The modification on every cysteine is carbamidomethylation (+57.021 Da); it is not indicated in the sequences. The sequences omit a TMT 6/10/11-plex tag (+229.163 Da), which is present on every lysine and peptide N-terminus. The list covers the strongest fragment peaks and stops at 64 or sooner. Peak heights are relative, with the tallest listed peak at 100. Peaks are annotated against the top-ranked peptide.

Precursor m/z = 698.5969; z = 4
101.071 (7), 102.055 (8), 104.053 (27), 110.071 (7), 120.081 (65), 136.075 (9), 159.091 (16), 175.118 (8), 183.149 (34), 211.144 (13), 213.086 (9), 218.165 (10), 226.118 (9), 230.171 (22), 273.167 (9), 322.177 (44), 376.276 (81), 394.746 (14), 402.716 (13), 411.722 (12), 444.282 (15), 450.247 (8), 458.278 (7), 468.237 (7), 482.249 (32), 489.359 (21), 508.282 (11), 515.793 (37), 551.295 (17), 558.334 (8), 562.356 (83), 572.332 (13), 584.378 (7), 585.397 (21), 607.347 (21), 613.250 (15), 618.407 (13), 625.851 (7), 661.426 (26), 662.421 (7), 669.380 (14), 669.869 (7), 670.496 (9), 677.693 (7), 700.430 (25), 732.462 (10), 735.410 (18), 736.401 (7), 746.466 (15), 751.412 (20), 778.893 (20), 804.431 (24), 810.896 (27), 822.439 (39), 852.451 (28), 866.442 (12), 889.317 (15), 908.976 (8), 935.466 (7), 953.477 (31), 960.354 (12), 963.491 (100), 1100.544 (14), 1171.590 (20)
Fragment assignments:
- y1 +K, 376.276
- y2 +W, 562.356
- y3 +V, 661.426
- y4 +A, 732.462
- y12++, 810.896
- b2 +FM, 508.282
- b3 +V, 607.347
- b4 +Q, 735.410
- b5 +S, 822.439
- b6 +M, 953.477
- b7 +F, 1100.544
- b8 +A, 1171.590
- y2-NH3++, 273.167
- y12-CH4SO++, 778.893
- b5-H2O, 804.431
- b6-H2O, 935.466
- int. PD, 213.086
- int. PPDTSD, 613.250
- Imm-Q, 101.071
- Imm-E, 102.055
- Imm-M, 104.053
- Imm-F, 120.081
- Imm-W, 159.091
- whole tag, 230.171
Top candidate: FMVQSMFAPPDTSDM[+15.9949]EAVWK (prob. 99%)
Mods: oxidation on M15
Calculated monoisotopic mass: 2790.3473 Da
Intensity explained: 48%
Bond coverage: 11 of 19
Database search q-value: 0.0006
Protein: Vesicle-associated membrane protein-associated protein B (Vapb, Q9Z269)
Protein positions: 88-107
Order not shown by the fragments: F1-M2, P9-E16

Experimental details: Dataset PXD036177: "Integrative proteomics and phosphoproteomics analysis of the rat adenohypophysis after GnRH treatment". Sample source (organism): Rattus norvegicus. The sample: material: adenohypophysis; multiplexed conditions: negative control and GnRH (gonadorelin) treated. The proteins underwent trypsin digestion. Recorded with HCD fragmentation (instrument: Q Exactive HF).